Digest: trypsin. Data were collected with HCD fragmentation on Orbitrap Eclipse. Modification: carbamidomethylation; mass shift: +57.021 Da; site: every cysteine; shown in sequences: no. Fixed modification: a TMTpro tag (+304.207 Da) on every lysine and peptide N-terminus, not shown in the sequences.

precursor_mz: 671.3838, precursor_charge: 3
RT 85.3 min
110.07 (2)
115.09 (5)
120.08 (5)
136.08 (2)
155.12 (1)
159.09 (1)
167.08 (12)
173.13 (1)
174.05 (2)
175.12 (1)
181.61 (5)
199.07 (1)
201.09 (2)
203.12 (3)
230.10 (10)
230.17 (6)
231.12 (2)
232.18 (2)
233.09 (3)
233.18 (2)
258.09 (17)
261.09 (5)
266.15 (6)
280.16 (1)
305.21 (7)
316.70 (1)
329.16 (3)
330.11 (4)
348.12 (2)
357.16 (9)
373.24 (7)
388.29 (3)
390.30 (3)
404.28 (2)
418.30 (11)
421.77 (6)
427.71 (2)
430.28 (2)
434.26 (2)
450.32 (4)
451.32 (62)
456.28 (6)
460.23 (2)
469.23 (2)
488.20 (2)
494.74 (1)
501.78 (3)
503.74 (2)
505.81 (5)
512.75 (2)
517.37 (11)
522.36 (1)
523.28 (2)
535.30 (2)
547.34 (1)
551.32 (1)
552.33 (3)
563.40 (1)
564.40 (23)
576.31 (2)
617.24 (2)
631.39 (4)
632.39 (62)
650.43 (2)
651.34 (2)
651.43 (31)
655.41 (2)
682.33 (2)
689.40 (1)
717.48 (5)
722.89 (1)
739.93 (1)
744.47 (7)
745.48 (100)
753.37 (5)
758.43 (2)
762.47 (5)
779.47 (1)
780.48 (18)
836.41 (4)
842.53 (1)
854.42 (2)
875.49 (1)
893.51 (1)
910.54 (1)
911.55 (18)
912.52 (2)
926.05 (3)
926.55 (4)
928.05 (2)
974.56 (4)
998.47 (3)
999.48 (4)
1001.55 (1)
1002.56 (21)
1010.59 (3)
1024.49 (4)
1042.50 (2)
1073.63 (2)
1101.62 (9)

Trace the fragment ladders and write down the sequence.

The precursor sits at m/z 671.3838 with charge 3+, so the neutral mass is 2011.130 Da.

y ladder, read from the C-terminal end, beginning with water plus a proton (19.018):
y1 451.32: +432.30 = K(+304.21)
y2 564.40: +113.08 = L/I
y3 651.43: +87.03 = S
y4 780.48: +129.05 = E
y6 1010.59: +230.11 = tentatively E + T, or M + V, order unknown
Spacing between the final y ion and MH+: 1001.55 = a gap of unknown composition

b-ion ladder, read starting at the N-terminus, from a single proton (1.007):
b1 418.30: +417.29 = L/I with the terminal +304.21
b2 517.37: +99.07 = V
b3 632.39: +115.02 = D
b4 745.48: +113.09 = L/I
b5 842.53: +97.05 = P
b6 1002.56: +160.03 = C(+57.02)
b7 1101.62: +99.06 = V

Across the two ladders, b 1101.62 to the complement of y 780.48: 131.04 = M

The spectrum matches LVDLPCVMESLK, whose calculated mass is 2011.134 Da. These steps cannot tell L from I.

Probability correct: 99%
Fragment assignments: 203.12 internal-VM-CO; 230.10 internal-PC-CO; 231.12 internal-VM; 233.09 internal-ME-CO; 258.09 internal-PC; 261.09 internal-ME; 305.21 cleaved tag; 330.11 internal-MES-H2O; 348.12 internal-MES; 357.16 internal-PCV; 390.30 a1; 418.30 b1; 451.32 y1; 488.20 internal-PCVM; 517.37 b2; 564.40 y2; 617.24 internal-PCVME; 632.39 b3; 651.43 y3; 717.48 a4; 745.48 b4; 762.47 y4-H2O; 780.48 y4; 842.53 b5; 893.51 y5-H2O; 974.56 a6; 1002.56 b6; 1010.59 y6; 1073.63 a7; 1101.62 b7